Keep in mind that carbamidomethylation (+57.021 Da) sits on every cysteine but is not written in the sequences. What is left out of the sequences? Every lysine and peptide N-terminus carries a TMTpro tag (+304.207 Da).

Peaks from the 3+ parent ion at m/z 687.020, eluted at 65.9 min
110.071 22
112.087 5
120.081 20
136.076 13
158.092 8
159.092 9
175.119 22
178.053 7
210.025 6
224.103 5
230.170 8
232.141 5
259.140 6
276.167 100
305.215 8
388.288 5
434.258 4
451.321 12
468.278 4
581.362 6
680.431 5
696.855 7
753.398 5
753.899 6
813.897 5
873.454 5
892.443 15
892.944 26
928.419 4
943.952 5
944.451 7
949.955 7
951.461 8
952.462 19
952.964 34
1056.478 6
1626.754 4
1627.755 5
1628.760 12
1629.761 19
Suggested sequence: ENRWIQCTLYDTR - 0.99
Mods: only the fixed ones
Share of listed intensity explained: 52%
Bond coverage: 7 of 12
Source protein: Claudin-13 (Cldn13, Q9Z0S4)
Order not fixed by the main ion series: N2-I5, C7-T8, Y10-D11
Fragment assignments:
- 276.167: y2+
- 892.944: b11++ isotope
- 175.119: y1+
- 892.443: b11++
- 136.076: Imm-Y
- 159.092: Imm-W
- 158.092: y1-NH3+
- 305.215: intact tag
- 696.855: b8++
- 753.899: b9++ isotope
- 259.140: y2-NH3+
- 1056.478: y8+
- 873.454: b4-NH3+
- 753.398: b9++
- 112.087: Imm-R-NH3
- 928.419: y7+
- 434.258: b1+

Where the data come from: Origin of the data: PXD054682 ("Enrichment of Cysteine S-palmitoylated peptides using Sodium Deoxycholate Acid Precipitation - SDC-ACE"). The study covers Acyrthosiphon pisum and Mus musculus. Conditions of this sample: material: tissue membrane protein fraction (pooled TMT mix of six tissues); tmt channels: kidney, heart, brain, liver, brown adipose tissue, white adipose tissue (2 replicates each), tissue mixture; extract: SDC-ACE enriched de-palmitoylated peptides; method: TMTpro labelling, high pH RP fractionation, Orbitrap Exploris 480, HCD; fraction: high pH fraction 05. Protease: trypsin. The peptide ions were fragmented by HCD.